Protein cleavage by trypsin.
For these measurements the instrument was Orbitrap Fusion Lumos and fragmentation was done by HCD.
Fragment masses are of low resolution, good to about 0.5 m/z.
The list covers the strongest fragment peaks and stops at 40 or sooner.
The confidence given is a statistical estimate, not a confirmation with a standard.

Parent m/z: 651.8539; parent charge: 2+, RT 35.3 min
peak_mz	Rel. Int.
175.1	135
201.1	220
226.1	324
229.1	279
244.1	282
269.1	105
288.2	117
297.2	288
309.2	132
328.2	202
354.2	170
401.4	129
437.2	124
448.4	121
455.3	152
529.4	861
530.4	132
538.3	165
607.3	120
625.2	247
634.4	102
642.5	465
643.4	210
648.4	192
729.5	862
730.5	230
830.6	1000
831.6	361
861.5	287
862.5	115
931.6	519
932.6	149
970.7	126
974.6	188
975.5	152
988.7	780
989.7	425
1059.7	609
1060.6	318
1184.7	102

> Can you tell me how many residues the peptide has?
It contains 13 residues.

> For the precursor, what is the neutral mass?
The value is 1301.693 Da, the product of (m/z − 1.00728) and 2.

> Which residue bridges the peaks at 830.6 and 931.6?
Gap: 101.0 | Match: threonine (T) | Residue mass: 101.0

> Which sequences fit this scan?
ENAGTTSLGALLR
Est. probability: 0.99
Also possible: none

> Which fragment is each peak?
- 830.6: y8
- 729.5: y7
- 529.4: y5
- 988.7: y10
- 1059.7: y11
- 931.6: y9
- 642.5: y6
- 989.7: y10 iso1
- 831.6: y8 iso1
- 226.1: b2-H2O
- 1060.6: y11 iso1
- 297.2: b3-H2O
- 244.1: b2
- 730.5: y7 iso1
- 643.4: y6 iso1
- 354.2: b4-H2O
- 455.3: y4-NH3 or b5-H2O
- 932.6: y9 iso1
- 175.1: y1
- 401.4: y3
- 970.7: y10-H2O
- 288.2: y2

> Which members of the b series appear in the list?
b2.